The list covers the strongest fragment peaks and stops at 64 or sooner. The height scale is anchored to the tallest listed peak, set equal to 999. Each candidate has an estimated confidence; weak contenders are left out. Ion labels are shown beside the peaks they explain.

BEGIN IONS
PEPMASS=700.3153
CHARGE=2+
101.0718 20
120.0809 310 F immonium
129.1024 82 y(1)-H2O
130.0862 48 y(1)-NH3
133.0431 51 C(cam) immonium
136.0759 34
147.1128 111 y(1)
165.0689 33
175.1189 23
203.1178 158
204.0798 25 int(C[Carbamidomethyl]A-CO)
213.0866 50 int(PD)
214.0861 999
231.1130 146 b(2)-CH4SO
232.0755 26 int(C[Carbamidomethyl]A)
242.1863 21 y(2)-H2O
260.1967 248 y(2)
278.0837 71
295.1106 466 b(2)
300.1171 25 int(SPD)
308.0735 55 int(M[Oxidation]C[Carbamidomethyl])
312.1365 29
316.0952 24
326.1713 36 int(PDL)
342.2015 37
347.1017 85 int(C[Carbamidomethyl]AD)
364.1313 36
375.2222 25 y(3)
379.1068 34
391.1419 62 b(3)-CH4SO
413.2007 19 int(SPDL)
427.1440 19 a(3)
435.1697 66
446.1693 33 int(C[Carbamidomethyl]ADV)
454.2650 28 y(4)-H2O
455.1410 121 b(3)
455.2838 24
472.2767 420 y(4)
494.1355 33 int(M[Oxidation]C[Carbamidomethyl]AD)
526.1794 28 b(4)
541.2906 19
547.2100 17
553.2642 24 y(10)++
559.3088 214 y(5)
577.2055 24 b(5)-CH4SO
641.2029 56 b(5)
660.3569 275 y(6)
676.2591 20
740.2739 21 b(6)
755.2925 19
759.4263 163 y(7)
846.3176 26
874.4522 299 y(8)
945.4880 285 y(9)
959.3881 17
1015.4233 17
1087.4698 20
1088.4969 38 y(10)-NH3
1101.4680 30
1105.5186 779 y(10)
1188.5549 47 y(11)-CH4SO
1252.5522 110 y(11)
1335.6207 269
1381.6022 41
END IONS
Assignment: FM[Oxidation]C[Carbamidomethyl]ADVTSPDLK
Conf.: secure, 99%
Next best: nothing close
Modifications: oxidation on M2 and carbamidomethylation on C3 | Chemical formula: C59H94N14O21S2 | Theoretical neutral mass: 1398.6159 Da | Error: +0.1 ppm | Explained intensity: 70% | Backbone bonds with an ion: 11 of 11 | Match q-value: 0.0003 | Neutral mass: 1398.616 Da

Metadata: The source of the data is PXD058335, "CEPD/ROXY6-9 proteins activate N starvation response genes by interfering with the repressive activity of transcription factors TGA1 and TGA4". Species sampled: Arabidopsis thaliana. Proteolysis: trypsin. The data come from Q Exactive HF. Note that fragments of known charge are reported as if singly charged.